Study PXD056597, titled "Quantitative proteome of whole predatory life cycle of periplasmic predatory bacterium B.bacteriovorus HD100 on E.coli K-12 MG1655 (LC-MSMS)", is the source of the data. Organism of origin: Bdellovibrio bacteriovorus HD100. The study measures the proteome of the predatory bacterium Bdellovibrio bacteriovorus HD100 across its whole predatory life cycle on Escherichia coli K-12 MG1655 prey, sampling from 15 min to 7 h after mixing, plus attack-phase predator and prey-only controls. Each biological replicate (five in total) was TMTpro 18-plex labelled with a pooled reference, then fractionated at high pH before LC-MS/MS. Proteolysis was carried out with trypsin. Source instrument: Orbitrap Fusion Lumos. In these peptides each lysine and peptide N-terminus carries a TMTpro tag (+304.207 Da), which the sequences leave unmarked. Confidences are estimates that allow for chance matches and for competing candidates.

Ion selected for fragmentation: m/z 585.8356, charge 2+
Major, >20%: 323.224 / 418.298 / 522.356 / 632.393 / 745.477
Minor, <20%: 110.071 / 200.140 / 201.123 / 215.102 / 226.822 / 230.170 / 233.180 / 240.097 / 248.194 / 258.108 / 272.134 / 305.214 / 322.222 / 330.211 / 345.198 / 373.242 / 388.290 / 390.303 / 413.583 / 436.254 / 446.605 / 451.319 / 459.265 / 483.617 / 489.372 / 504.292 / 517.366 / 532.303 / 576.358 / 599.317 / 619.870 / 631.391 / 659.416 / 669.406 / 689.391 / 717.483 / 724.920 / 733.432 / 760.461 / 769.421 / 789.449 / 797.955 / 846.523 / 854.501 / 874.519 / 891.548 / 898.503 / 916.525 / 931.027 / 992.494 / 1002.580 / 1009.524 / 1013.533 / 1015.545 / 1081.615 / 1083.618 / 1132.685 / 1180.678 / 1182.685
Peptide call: MYLGLNR (confidence 90%)
Mods: only the fixed ones
Elemental formula: C46[13C]7H88N12[15N]2O13S
Intensity explained: 4%
Cleavages seen: 4 of 6
Protein: Putative hydrolase (Bd0407, Q6MQQ3)
Protein's organism: Bdellovibrio bacteriovorus
Measured neutral mass: 1169.657 Da
Order not shown by the fragments: L5-R7
Assigned peaks: 272.134 = y2-NH3; 305.214 = whole tag; 436.254 = b1; 459.265 = y4; 599.317 = b2; 769.421 = b4